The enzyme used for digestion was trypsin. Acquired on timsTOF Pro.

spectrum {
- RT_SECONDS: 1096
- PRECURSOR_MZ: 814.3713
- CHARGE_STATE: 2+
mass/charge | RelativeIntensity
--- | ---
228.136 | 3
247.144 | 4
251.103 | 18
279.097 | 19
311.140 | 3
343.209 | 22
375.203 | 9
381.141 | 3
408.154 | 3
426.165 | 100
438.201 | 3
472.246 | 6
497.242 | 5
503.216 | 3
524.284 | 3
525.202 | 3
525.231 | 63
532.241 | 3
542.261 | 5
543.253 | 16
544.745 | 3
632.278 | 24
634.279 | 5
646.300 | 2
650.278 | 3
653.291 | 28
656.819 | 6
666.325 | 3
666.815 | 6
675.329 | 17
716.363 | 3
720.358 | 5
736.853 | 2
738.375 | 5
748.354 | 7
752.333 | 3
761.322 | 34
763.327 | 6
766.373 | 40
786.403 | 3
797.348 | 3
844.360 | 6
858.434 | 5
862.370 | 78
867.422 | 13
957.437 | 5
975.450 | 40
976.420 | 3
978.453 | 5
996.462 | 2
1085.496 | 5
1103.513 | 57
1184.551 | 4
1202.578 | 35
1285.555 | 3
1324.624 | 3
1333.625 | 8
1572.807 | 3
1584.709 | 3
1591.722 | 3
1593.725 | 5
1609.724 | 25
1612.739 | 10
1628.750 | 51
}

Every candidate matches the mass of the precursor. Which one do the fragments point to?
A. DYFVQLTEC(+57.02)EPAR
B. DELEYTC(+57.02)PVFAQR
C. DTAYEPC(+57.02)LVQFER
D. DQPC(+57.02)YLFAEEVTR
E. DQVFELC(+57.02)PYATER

Candidate A: DYFVQLTEC(+57.02)EPAR.

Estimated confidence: high
Fragment annotation: 247.144 int FV, 251.103 a_2+, 279.097 b_2+, 311.140 int YF, 343.209 y_3+, 375.203 int FVQ, 408.154 b_3-H2O+, 426.165 b_3+, 472.246 y_4+, 497.242 a_4+, 525.231 b_4+, 543.253 y_9-H2O++, 632.278 y_5+, 653.291 b_5+, 666.325 y_11-H2O++, 666.815 y_11-NH3++, 675.329 y_11++, 738.375 a_6+, 748.354 b_6-H2O+, 761.322 y_6+, 766.373 b_6+, 844.360 y_7-H2O+, 862.370 y_7+, 867.422 b_7+, 957.437 y_8-H2O+, 975.450 y_8+, 978.453 b_8-H2O+, 996.462 b_8+, 1085.496 y_9-H2O+, 1103.513 y_9+, 1202.578 y_10+